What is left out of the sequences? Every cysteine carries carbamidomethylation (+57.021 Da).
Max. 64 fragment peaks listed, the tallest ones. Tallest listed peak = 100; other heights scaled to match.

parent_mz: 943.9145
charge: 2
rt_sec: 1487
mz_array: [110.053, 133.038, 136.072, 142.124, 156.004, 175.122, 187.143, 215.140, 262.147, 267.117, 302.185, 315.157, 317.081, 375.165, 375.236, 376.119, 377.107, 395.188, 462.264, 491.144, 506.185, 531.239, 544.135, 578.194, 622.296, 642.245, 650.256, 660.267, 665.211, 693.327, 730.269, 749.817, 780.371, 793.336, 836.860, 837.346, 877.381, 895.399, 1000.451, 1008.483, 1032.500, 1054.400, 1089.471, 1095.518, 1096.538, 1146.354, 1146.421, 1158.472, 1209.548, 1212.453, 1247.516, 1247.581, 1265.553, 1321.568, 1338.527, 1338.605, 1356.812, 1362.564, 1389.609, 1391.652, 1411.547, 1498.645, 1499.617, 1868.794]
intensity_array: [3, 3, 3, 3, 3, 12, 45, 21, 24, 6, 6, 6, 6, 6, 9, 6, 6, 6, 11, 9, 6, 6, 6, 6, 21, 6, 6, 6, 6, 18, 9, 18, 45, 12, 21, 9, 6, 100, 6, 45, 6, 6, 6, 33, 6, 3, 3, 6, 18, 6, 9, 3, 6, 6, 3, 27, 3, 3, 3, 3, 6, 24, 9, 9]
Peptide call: TISSCENSLDSACSLSR
Confidence in the match: 99%
Other possibilities: n/a
Elemental formula: C72H123N23O32S2 | Theoretical neutral mass: 1885.8146 Da | Precursor mass error: -0.1 ppm | Share of listed intensity explained: 72% | Source protein: Haloacid dehalogenase-like hydrolase domain-containing protein (CEY00_Acc28129, A0A2R6PMF7) | Protein positions: 2-18 | Order taken from the database: T1-I2
Assigned peaks:
175.122	y1
187.143	a2
215.140	b2
262.147	y2
375.236	y3
462.264	y4
622.296	y5
660.267	b6-H2O
693.327	y6
749.817	y13^2+
780.371	y7
793.336	y14^2+
836.860	y15^2+
877.381	y8-H2O
895.399	y8
1008.483	y9
1089.471	b10-H2O
1095.518	y10
1209.548	y11
1247.516	b12-H2O
1265.553	b12
1321.568	y12-NH3
1338.605	y12
1498.645	y13

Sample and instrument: Sample origin: Actinidia chinensis. Extracellular vesicles (pollensomes) were isolated from the medium of kiwi pollen germinated in vitro and profiled by proteomics. The aim was to characterise the vesicle proteome and its markers such as ALIX homolog. Recorded for this sample: material: extracellular vesicles from pollen; treatment: germinated pollen; medium: germination medium (10% sucrose, boric acid, calcium nitrate). The digest was prepared with trypsin. Note that the instrument was TripleTOF 6600.